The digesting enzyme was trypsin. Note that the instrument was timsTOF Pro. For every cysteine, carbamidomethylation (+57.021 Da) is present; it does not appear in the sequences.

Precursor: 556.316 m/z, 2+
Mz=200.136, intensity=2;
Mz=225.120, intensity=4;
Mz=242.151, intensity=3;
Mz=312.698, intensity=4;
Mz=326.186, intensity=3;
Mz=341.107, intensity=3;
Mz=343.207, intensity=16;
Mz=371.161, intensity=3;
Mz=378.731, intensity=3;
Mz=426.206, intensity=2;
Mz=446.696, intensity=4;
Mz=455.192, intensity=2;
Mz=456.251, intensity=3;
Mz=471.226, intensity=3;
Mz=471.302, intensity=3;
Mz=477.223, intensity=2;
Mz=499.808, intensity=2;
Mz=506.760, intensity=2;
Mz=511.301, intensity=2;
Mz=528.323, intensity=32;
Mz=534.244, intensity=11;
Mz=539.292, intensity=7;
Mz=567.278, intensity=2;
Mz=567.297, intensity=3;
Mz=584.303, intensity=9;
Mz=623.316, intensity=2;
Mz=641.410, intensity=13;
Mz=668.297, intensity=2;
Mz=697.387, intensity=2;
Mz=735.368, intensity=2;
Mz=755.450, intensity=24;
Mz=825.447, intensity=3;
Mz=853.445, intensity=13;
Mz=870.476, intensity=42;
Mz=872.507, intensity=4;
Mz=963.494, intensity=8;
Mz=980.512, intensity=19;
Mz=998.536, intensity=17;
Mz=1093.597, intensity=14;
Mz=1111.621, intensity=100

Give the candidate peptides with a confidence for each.
LQDNLGKPAR, confident

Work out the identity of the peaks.
343.207	y3
471.302	y4
528.323	y5
641.410	y6
755.450	y7
870.476	y8
998.536	y9
242.151	b2
471.226	b4
584.303	b5
326.186	y3-NH3
511.301	y5-NH3
312.698	y6-NH3 2+
853.445	y8-NH3
980.512	y9-H2O
225.120	b2-NH3
567.278	b5-NH3
623.316	b6-H2O
1111.621	p

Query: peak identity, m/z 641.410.
The annotation at m/z 641.410 is y6, which stands for the last 6 residues (LGKPAR), charge 1+.

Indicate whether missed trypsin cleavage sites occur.
No site was missed.

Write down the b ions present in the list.
b2, b4 and b5.

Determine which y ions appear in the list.
y3, y4, y5, y6, y7, y8 and y9.